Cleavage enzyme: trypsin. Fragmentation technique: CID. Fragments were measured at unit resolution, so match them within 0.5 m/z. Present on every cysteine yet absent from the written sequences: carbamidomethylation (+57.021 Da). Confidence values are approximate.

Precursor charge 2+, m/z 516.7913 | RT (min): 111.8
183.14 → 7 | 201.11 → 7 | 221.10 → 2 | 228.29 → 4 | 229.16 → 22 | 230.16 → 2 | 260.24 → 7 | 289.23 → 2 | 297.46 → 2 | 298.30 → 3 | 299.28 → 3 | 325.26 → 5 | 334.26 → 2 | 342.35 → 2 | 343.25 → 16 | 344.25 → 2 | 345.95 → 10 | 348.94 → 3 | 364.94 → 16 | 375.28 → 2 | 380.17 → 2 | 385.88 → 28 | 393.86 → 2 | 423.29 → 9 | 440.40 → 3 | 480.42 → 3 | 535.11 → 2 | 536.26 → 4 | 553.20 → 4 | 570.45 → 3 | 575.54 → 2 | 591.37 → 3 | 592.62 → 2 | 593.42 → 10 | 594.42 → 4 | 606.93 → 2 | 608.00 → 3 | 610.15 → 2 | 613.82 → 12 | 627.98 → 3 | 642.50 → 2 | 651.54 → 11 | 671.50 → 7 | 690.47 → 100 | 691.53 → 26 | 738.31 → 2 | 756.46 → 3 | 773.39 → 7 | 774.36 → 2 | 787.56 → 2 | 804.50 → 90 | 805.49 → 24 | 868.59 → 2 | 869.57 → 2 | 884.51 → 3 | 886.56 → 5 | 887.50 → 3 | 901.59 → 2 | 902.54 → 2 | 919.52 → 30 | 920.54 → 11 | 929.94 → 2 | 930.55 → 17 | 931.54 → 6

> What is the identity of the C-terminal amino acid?
K (lysine).

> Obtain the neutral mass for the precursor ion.
Evaluating 2 × (m/z − 1.00728) gives 1031.568 Da.

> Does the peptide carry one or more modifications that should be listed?
Modifications to report: none.

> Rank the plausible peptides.
IDNPLGYLK (confidence 0.99)

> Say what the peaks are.
260.24  y2
423.29  y3
480.42  y4
593.42  y5
690.47  y6
345.95  y6^2
804.50  y7
919.52  y8
229.16  b2
343.25  b3
440.40  b4
553.20  b5
773.39  b7
886.56  b8
325.26  b3-H2O
536.26  b5-NH3
756.46  b7-NH3
869.57  b8-NH3
201.11  a2
594.42  y5+i
691.53  y6+i
774.36  b7+i
805.49  y7+i
887.50  b8+i
920.54  y8+i

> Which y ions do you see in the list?
y2, y3, y4, y5, y6, y7 and y8.